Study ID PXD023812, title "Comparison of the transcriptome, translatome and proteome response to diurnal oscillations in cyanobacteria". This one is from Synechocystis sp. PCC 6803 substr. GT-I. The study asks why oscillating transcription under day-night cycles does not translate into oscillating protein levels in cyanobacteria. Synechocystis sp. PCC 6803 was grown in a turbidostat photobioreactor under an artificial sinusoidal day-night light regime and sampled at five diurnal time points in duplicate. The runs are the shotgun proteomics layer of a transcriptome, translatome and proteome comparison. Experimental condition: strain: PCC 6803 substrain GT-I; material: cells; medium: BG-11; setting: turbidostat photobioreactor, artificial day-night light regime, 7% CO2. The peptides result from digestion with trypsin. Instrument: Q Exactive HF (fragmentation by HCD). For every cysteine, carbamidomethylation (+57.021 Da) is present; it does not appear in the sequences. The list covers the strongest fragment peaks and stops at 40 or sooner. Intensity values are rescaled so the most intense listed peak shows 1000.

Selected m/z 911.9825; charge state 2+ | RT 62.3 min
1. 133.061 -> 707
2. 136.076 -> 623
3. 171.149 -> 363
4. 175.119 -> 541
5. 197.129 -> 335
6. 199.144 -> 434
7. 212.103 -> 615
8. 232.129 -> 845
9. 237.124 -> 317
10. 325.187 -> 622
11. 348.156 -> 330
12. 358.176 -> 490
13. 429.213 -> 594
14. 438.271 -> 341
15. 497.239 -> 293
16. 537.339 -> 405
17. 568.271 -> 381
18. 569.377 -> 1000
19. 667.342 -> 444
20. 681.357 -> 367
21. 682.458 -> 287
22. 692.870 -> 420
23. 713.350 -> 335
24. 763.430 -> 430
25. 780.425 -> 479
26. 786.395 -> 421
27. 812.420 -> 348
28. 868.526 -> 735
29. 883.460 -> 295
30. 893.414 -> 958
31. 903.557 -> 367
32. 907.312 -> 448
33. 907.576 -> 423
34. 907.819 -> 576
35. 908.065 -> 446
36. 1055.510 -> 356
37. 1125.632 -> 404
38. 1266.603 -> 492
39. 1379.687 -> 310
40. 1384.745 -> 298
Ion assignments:
- y1, 133.061
- y2, 232.129
- b6, 713.350
- b7, 812.420
- b8, 883.460
- b10, 1055.510
- b12, 1266.603
- b13, 1379.687
- b3-H2O, 348.156
- a2, 237.124
- internal PNI, 325.187
- internal PNII, 438.271
- internal PNIIV, 537.339
- Y immonium, 136.076
Candidate: YTTYAIVAGDPNIIVVN (firm, 99%)
PTMs: none
Monoisotopic mass: 1821.9513 Da
Explained intensity: 33%
Cleavages seen: 8 of 16
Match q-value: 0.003
Species: Synechocystis sp.
Precursor neutral mass: 1821.950 Da
Termini: one end was not made by the enzyme
Residues whose order the peaks leave open: Y1-I6, G9-D10, P11-N12, I14-V15